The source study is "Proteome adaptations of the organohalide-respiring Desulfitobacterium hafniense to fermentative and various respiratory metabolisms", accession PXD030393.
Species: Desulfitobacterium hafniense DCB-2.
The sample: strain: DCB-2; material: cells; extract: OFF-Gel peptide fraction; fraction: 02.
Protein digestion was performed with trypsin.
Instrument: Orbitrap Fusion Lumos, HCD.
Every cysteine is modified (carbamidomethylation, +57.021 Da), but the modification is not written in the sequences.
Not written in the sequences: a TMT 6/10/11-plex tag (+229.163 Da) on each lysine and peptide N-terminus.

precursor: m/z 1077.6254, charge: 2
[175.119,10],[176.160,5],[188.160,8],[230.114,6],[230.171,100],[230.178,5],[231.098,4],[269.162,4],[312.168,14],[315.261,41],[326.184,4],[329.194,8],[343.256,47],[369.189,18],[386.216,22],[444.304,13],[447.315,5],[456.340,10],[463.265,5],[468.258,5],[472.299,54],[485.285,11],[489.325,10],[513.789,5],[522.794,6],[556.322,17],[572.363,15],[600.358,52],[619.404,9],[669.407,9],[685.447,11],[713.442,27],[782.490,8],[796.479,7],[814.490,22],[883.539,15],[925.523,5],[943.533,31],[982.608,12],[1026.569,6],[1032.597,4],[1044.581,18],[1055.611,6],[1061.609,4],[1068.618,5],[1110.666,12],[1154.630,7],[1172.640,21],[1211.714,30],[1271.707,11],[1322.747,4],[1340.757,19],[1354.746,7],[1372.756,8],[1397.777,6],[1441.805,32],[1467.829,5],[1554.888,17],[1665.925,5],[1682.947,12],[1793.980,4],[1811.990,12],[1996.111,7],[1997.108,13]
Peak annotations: [(230.171, "intact tag"), (472.299, "b2+"), (600.358, "b3+"), (343.256, "b1+"), (315.261, "a1+"), (1441.805, "y14+"), (943.533, "b6+"), (1211.714, "y12+"), (713.442, "b4+"), (814.490, "b5+"), (386.216, "y4+"), (1172.640, "b8+"), (1340.757, "y13+"), (369.189, "y4-NH3+"), (1044.581, "b7+"), (556.322, "y6+"), (1554.888, "y15+"), (572.363, "a3+"), (883.539, "y9+"), (312.168, "y3-NH3+"), (444.304, "a2+"), (1811.990, "y17+"), (982.608, "y10+"), (1682.947, "y16+"), (1110.666, "y11+"), (685.447, "a4+"), (485.285, "y5+"), (1271.707, "b9+"), (175.119, "y1+"), (669.407, "y7+"), (329.194, "y3+"), (1372.756, "b10+"), (782.490, "y8+"), (1354.746, "b10-H2O+"), (1154.630, "b8-H2O+"), (796.479, "b5-H2O+"), (230.114, "int. TQ"), (1026.569, "b7-H2O+"), (1467.829, "b11-H2O+"), (1068.618, "precursor-H2O++"), (1665.925, "y16-NH3+"), (925.523, "b6-H2O+"), (468.258, "y5-NH3+"), (1322.747, "y13-H2O+"), (1793.980, "y17-H2O+"), (231.098, "int. TE")]
Assignment: IEQLTETQVTLIAVGPGR
Match confidence: firm, 99%
Mods: only the fixed ones; Chemical formula: C92[13C]4H165N24[15N]O30; Monoisotopic mass: 2153.2259 Da; Intensity explained: 87%; Bonds covered: 16 of 17; Order taken from the database: P16-G17